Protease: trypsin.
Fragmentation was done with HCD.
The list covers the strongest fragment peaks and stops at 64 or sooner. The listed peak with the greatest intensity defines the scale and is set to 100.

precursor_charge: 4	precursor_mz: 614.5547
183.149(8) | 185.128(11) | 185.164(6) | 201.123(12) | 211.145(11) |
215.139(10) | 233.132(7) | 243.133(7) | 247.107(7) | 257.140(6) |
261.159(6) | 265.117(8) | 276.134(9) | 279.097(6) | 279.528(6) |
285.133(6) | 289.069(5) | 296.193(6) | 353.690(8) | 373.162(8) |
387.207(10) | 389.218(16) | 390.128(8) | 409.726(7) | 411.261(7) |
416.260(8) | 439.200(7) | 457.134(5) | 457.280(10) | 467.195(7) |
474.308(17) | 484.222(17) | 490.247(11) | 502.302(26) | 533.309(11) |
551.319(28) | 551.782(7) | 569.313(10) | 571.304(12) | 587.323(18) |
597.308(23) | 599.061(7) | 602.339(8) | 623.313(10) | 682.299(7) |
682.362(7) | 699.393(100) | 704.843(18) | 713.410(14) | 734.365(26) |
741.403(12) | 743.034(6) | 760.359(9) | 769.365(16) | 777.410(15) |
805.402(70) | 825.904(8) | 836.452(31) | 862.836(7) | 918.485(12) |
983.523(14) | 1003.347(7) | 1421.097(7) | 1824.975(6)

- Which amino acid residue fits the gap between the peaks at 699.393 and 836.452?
  The two peaks differ by 137.059; this matches histidine (H), residue mass 137.059.

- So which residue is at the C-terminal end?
  Residue: arginine (R).

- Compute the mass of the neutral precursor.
  2454.190 Da, from (m/z − 1.00728) × 4.

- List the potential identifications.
  #1 M[Oxidation]IRPGYAIEYDFFHPWQIR | 99%

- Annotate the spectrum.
  m/z 185.128: internal AI
m/z 215.139: internal IE-CO
m/z 233.132: a2
m/z 243.133: internal IE
m/z 257.140: internal FH-CO
m/z 279.097: internal YD
m/z 285.133: internal FH
m/z 416.260: y3
m/z 571.304: b5
m/z 602.339: y4
m/z 623.313: y9++
m/z 682.362: y5-NH3
m/z 699.393: y5
m/z 704.843: y10++
m/z 734.365: b6
m/z 741.403: b7-CH4SO
m/z 760.359: y11-H2O++
m/z 769.365: y11++
m/z 777.410: a7
m/z 805.402: b7
m/z 825.904: y12++
m/z 836.452: y6
m/z 918.485: b8
m/z 983.523: y7

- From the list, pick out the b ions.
  b5, b6, b7 and b8.